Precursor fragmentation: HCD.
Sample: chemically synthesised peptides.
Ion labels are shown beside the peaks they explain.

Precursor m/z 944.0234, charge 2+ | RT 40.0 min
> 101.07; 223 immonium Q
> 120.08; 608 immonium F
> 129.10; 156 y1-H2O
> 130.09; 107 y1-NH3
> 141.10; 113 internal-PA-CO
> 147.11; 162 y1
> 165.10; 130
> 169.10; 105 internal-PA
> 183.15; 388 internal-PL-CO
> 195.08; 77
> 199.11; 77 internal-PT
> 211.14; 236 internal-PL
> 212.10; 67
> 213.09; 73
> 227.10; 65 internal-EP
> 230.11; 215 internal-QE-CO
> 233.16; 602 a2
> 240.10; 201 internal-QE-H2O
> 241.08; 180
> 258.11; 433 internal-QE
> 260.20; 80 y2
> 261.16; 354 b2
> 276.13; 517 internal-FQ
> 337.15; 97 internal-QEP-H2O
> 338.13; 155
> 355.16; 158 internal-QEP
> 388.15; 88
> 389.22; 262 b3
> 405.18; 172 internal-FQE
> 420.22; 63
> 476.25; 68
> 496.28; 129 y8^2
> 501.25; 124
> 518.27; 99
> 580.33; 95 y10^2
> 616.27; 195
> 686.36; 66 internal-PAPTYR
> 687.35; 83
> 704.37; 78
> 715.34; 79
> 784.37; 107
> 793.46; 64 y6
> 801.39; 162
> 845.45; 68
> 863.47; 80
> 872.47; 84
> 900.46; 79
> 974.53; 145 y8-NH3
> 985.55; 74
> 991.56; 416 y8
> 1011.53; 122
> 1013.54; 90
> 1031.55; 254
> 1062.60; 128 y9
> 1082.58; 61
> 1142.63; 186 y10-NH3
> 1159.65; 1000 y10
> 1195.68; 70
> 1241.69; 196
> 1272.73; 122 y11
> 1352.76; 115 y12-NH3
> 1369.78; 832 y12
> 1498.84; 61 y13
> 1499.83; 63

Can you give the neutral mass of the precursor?
Neutral mass: 1886.032 Da; formula: (m/z − 1.00728) × 2.

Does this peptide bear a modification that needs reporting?
No, none.

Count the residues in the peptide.
A total of 16 residues.

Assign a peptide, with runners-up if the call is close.
IFQEPLPAPTYRDVIK
Confidence: 99%

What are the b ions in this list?
b2 and b3.

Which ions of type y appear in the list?
y1, y2, y6, y8, y9, y10, y11, y12 and y13.

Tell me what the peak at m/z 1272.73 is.
The peak at m/z 1272.73 comes from y11, that is, the last 11 residues (LPAPTYRDVIK), charge 1+.